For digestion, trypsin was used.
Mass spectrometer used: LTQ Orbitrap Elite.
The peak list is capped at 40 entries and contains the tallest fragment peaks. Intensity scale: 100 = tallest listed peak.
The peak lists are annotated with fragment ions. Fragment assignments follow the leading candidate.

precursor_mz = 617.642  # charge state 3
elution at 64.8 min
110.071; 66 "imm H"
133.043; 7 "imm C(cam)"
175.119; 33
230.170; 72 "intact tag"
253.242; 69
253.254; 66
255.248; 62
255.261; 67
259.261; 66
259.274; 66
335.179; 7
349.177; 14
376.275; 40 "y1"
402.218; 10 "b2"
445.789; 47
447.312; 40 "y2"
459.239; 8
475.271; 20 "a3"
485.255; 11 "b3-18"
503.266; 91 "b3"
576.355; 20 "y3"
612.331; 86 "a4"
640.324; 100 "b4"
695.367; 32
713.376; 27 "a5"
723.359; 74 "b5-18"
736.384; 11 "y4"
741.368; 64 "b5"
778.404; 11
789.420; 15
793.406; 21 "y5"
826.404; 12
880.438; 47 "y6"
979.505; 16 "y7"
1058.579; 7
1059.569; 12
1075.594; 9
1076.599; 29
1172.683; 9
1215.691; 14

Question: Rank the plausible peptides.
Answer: (+229.16)-DGTHTMVSGC(+57.02)EAK(+229.16) (0.99)